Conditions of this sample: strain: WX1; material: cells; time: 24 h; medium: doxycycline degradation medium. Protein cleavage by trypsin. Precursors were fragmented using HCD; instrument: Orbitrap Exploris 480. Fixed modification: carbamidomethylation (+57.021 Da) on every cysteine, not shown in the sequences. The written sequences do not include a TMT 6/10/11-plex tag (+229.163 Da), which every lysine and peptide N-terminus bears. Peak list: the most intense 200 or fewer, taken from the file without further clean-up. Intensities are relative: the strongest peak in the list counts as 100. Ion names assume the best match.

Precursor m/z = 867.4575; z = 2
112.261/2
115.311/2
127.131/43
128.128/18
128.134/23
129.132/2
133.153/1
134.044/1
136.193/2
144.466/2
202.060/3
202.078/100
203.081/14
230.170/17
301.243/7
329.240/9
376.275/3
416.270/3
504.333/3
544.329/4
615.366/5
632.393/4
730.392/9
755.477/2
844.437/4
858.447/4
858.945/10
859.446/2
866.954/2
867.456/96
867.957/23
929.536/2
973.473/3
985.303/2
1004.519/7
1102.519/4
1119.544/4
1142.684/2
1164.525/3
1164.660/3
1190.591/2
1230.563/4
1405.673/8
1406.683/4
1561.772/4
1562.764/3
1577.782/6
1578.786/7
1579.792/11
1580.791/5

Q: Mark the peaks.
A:
y1 +K 376.275
y2 +Q 504.333
y3 +Q 632.393
y6 +NEE 1004.519
y7 +D 1119.544
y8 +A 1190.591
y10 +SQ 1405.673
b1 +V 329.240
b2 +S 416.270
b3 +Q 544.329
b4 +A 615.366
b5 +D 730.392
b6 +N 844.437
b7 +E 973.473
b8 +E 1102.519
a1 301.243
precursor-H2O++ 858.447
precursor-NH3++ 858.945
precursor++ 867.456
cleaved tag 230.170
reporter 127.131
reporter 128.128
reporter 128.134
reporter 129.132
precursor-NH3++ isotope 859.446
precursor++ isotope 867.957
y10 isotope 1406.683

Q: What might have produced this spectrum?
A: VSQADNEEQQK, 99%